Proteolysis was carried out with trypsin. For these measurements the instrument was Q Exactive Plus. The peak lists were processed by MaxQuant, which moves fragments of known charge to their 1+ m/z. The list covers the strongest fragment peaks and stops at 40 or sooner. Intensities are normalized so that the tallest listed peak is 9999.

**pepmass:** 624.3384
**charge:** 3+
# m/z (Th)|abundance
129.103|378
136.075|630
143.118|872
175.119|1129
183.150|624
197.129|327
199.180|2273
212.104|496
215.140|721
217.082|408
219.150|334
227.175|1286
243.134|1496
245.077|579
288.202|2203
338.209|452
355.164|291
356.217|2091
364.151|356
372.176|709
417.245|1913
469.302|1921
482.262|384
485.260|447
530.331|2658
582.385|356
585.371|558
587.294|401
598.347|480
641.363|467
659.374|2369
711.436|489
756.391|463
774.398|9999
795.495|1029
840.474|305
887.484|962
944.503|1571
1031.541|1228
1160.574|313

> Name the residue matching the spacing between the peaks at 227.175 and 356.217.
Gap of 129.042 observed, consistent with residue mass 129.043 for glutamate (E).

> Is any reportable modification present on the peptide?
Nope.

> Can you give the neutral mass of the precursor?
The m/z less the proton mass (1.00728), all multiplied by 3, is 1869.993 Da.

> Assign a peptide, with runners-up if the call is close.
LIELLEESGIDELEIR, probability 99%

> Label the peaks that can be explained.
- 175.119: y1+
- 199.180: a2+
- 215.140: int IE-CO
- 217.082: int ES
- 227.175: b2+
- 243.134: int IE
- 245.077: int DE
- 288.202: y2+
- 338.209: b3-H2O+
- 356.217: b3+
- 372.176: int LEE
- 417.245: y3+
- 469.302: b4+
- 485.260: int ELLE
- 530.331: y4+
- 582.385: b5+
- 641.363: y5-H2O+
- 659.374: y5+
- 756.391: y6-H2O+
- 774.398: y6+
- 840.474: b7+
- 887.484: y7+
- 944.503: y8+
- 1031.541: y9+
- 1160.574: y10+

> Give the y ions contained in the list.
y1, y2, y3, y4, y5, y6, y7, y8, y9 and y10.

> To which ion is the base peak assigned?
Assignment for m/z 774.398: y6+, i.e. the last 6 residues (DELEIR), charge 1+.

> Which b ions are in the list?
b2, b3, b4, b5 and b7.